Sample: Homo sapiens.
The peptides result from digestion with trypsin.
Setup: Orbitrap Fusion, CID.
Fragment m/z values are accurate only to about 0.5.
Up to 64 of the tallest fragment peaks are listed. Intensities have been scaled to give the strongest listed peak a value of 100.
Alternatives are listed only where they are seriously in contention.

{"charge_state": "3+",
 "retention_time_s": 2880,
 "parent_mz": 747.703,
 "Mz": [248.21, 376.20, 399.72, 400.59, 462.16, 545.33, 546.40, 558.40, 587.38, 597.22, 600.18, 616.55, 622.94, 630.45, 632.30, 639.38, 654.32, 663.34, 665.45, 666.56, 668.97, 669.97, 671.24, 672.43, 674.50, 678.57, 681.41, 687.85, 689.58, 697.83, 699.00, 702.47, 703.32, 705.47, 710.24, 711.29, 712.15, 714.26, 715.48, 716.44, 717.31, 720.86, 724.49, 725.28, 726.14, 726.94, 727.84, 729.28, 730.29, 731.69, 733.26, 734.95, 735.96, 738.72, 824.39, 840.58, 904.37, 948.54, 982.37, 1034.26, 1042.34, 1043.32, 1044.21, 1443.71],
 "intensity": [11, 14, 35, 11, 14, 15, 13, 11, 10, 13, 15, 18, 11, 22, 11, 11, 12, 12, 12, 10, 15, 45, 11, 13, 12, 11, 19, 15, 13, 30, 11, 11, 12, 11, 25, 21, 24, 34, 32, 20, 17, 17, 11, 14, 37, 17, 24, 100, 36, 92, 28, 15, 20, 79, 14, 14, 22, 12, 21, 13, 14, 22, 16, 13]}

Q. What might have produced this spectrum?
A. (tmt)-SIRPDNMSEYSK(ac)QMQR
Conf.: 99%

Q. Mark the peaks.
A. 399.72 b5++ | 545.33 y4-NH3 | 558.40 a3 | 600.18 y9++ | 630.45 b9++ | 665.45 y10++ or b4-H2O | 712.15 b10++ | 714.26 y5-H2O | 840.58 b12++ | 904.37 b13++ | 982.37 y7 | 1034.26 b15++ | 1443.71 y11

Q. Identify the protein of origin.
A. Histone deacetylase 1 (HDAC1, Q13547), residues 78 to 93; number of other genes with the same peptide: 1.

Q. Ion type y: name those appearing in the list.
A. y7, y9 and y11.

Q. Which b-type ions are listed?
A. b5, b9, b10, b12, b13 and b15.